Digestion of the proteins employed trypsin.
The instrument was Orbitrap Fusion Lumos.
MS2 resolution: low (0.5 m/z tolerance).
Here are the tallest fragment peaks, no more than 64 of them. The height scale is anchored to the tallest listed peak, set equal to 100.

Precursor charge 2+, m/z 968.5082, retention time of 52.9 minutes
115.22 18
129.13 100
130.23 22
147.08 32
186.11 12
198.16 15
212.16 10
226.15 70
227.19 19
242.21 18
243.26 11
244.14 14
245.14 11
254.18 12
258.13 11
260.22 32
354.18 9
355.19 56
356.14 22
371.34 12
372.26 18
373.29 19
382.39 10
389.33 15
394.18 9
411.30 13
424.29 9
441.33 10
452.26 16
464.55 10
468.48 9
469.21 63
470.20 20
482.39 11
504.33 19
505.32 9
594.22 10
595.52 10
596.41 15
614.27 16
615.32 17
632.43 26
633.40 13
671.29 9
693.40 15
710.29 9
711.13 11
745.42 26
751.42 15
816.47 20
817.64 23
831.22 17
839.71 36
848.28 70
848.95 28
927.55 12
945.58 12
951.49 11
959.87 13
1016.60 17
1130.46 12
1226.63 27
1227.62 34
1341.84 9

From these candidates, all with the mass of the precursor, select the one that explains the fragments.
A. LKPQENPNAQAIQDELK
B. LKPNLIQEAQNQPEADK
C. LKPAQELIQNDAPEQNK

Option A, LKPQENPNAQAIQDELK. Counting the matched b and y ions gives 14 for A, 5 for B and 6 for C.

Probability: 0.99
Peaks accounted for: 147.08 y1+; 260.22 y2+; 389.33 y3+; 504.33 y4+; 632.43 y5+; 745.42 y6+; 816.47 y7+; 1226.63 y11+; 848.28 y15++; 242.21 b2+; 596.41 b5+; 710.29 b6+; 129.13 y1-H2O+; 372.26 y3-NH3+; 615.32 y5-NH3+; 693.40 b6-NH3+; 633.40 y5+ 13C